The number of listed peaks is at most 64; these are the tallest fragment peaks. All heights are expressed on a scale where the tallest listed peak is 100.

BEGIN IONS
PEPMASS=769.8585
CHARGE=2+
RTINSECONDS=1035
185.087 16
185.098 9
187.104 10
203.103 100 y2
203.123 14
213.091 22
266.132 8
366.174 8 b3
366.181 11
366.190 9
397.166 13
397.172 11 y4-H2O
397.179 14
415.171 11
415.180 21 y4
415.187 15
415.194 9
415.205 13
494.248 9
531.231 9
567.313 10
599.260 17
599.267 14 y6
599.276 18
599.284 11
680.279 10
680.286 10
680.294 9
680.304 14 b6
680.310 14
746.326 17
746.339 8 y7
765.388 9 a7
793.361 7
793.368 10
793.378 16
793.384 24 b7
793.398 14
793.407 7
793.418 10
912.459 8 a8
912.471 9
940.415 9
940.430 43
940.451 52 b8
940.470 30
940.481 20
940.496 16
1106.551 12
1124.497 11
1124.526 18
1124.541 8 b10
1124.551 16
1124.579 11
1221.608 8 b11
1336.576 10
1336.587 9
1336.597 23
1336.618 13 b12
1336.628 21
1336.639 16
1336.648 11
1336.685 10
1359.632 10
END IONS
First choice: LDHQGELFPSPDPS - 99%
Mods: none | Molecular formula: C68H99N17O24 | Explained intensity: 30% | Bond coverage: 7 of 13 | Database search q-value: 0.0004 | Protein match: Rho GTPase-activating protein 1 (ARHGAP1, Q07960) | Protein positions: 424-437 | Taxon: Homo sapiens | Measured neutral mass: 1537.702 Da | Order not fixed by the main ion series: L1-H3, Q4-E6, P9-S10, P13-S14

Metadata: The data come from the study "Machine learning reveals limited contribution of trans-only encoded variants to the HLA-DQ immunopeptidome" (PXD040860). The origin of the sample is Homo sapiens. Enzyme field: none; sample not digested. Note that the instrument was TripleTOF 5600.